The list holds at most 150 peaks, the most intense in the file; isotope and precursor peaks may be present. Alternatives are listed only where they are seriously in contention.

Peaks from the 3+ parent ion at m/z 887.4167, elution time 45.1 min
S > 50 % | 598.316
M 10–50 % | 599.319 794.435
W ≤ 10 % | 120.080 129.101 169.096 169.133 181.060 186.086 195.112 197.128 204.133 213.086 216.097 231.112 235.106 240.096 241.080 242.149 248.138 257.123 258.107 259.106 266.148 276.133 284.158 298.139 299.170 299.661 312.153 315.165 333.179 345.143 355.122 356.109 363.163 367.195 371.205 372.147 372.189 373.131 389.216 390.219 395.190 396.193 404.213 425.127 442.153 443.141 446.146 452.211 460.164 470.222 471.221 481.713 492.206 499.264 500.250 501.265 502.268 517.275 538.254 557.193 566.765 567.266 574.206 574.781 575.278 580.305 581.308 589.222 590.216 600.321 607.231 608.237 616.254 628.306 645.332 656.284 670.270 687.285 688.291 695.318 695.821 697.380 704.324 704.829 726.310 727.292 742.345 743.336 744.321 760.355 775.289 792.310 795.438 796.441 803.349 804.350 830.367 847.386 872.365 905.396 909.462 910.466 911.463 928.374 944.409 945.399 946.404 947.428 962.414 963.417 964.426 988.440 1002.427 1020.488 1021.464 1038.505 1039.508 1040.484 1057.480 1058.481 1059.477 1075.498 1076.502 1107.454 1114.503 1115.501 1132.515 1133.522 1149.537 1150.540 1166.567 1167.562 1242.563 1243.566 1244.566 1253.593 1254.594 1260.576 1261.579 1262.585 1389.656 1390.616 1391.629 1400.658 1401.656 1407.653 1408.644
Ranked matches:
- QFLQQDSDLGQFSQEDPVPPAEGK, probability 99%
Mods: none | Backbone bonds with an ion: 21 of 23 | Source protein: Protein TESPA1 (TESPA1, A2RU30) | Observed mass: 2659.228 Da | Order not fixed by the main ion series: Q1-F2, G23-K24
Ion assignments: 598.32 y6, 599.32 y6 iso1, 794.44 y8, 501.27 y5, 909.46 y9, 580.31 y6-H2O, 395.19 int PPAE, 962.41 b8, 120.08 immonium F, 795.44 y8 iso1, 169.13 int PV-CO, 389.22 b3, 1038.51 y10, 1075.50 b9, 204.13 y2, 1253.59 y12, 600.32 y6 iso2, 460.16 int SQED, 963.42 b8 iso1, 216.10 int SQ, 1260.58 b11, 276.13 b2, 517.28 b4, 333.18 y3, 372.19 b3-NH3, 1039.51 y10 iso1, 944.41 b8-H2O, 1149.54 y11-NH3, 1254.59 y12 iso1, 910.47 y9 iso1, 248.14 a2, 186.09 int GQ, 315.17 y3-H2O, 266.15 int PPA, 1261.58 b11 iso1, 299.66 y6++, 500.25 b4-NH3, 628.31 b5-NH3, 242.15 int LQ, 355.12 int QED-H2O, 645.33 b5, 1132.52 b10, 1058.48 b9-NH3, 1076.50 b9 iso1, 502.27 y5 iso1, 373.13 int QED, 1242.56 b11-H2O, 1243.57 b11-H2O iso1, 581.31 y6-H2O iso1, 1057.48 b9-H2O, 404.21 y4, 760.36 b6, 1400.66 y13, 743.34 b6-NH3, 1115.50 b10-NH3, 499.26 b4-H2O, 197.13 int PV, 1150.54 y11-NH3 iso1, 1166.57 y11, 257.12 int QQ, 298.14 int PAE, 1390.62 b12-NH3, 396.19 int PPAE iso1, 1407.65 b12, 1020.49 y10-H2O, 446.15 int QDSD, 697.38 y7, 129.10 y1-H2O, 258.11 int QE, 363.16 int QFS, 1167.56 y11 iso1, 1114.50 b10-H2O, 312.15 int DPV, 371.21 b3-H2O, 452.21 int PPAEG, 235.11 int FS, 390.22 b3 iso1, 1244.57 b11-H2O iso2, 847.39 b7, 240.10 int QE-H2O, 299.17 int LGQ, 830.37 b7-NH3, 1133.52 b10 iso1, 574.78 y11-H2O++, 964.43 b8 iso2, 213.09 int DP, 911.46 y9 iso2, 1391.63 b12-NH3 iso1, 742.35 b6-H2O, 796.44 y8 iso2, 492.21 int FSQE, 259.11 b2-NH3, 372.15 int QQD, 1262.59 b11 iso2, 169.10 int PA, 1401.66 y13 iso1, 195.11 int PP, 575.28 y11-H2O++ iso1, 1059.48 b9-NH3 iso1

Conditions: The biological source of the sample is Homo sapiens. Protein digestion was performed with trypsin. Fragmentation technique: HCD.